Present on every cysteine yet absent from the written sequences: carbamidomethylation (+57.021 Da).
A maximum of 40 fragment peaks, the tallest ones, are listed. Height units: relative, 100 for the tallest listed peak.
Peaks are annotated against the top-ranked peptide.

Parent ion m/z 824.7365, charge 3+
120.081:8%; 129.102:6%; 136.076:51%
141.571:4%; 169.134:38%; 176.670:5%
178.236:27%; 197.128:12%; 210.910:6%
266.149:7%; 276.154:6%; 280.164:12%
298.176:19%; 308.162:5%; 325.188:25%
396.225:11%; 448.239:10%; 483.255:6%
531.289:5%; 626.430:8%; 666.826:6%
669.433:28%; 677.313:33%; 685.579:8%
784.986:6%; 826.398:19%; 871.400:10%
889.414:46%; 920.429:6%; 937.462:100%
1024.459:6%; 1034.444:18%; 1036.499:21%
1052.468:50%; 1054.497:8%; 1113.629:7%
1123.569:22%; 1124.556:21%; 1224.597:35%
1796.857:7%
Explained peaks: 276.154 -> y_2 | 448.239 -> y_4 | 677.313 -> y_6 | 937.462 -> y_8 | 1123.569 -> y_10 | 1224.597 -> y_11 | 325.188 -> b_3 | 396.225 -> b_4 | 483.255 -> b_5 | 889.414 -> b_9 | 1052.468 -> b_10 | 129.102 -> y_1-H2O | 920.429 -> y_8-NH3 | 308.162 -> b_3-NH3 | 871.400 -> b_9-H2O | 1034.444 -> b_10-H2O | 169.134 -> internal PV-CO | 197.128 -> internal PV | 280.164 -> internal PVT-H2O | 298.176 -> internal PVT | 120.081 -> immonium F | 136.076 -> immonium Y
Putative peptide: NPIASFDSGYPVTSVLFNDTAEK (confident)
Modifications: none
Calculated monoisotopic mass: 2471.1856 Da
Backbone bonds with an ion: 11 of 22
Order not fixed by the main ion series: N1-I3, F6-G9, P11-V12, S14-V15, L16-F17, N18-D19, T20-A21, E22-K23

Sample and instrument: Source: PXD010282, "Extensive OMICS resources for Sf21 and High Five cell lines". The study's record names Spodoptera frugiperda and Trichoplusia ni. Sample details: strain: High Five; material: cells; extract: tryptic peptides, high pH reversed-phase prefractionated; method: MaxQuant Andromeda peak list, HCD FTMS. Cleaved with trypsin. These are deconvoluted peaks, so an ion of higher charge, the precursor included, can appear at its 1+ m/z.